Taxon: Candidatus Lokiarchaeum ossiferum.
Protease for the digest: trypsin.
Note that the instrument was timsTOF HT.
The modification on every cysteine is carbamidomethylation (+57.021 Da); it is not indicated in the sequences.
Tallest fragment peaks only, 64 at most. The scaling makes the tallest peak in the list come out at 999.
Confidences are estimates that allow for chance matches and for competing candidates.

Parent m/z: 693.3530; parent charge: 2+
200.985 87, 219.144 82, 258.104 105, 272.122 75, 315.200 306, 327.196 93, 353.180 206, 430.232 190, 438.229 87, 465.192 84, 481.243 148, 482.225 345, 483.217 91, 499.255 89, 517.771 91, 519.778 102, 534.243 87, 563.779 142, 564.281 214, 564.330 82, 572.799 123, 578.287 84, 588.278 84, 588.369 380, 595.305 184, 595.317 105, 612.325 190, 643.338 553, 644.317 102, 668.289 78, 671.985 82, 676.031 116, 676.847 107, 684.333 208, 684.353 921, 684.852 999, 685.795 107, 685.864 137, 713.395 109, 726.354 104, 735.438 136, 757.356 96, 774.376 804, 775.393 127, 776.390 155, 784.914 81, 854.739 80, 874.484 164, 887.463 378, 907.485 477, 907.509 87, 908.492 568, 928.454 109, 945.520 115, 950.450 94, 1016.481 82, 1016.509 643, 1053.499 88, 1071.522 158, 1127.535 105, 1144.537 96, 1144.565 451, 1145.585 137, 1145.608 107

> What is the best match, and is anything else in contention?
QLQELMNVDPAK
Estimated probability: 99%

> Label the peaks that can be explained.
315.200 = y3, 353.180 = b3-17, 430.232 = y4, 481.243 = b4-18, 482.225 = b4-17, 499.255 = b4, 563.779 = y10-18^2+, 564.281 = y10-17^2+, 595.305 = b5-17, 612.325 = b5, 643.338 = y6, 684.353 = precursor-18^2+, 684.852 = precursor-17^2+, 726.354 = b6-17, 757.356 = y7-17, 774.376 = y7, 887.463 = y8, 1016.509 = y9, 1053.499 = b9-18, 1071.522 = b9, 1127.535 = y10-17, 1144.565 = y10

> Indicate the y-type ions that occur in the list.
y3, y4, y6, y7, y8, y9 and y10.

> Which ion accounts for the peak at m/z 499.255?
Ion b4 is the peak at m/z 499.255: the first 4 residues (QLQE), charge 1+.

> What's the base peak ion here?
Peak at m/z 684.852, assigned precursor-17^2+: the whole peptide after loss of ammonia.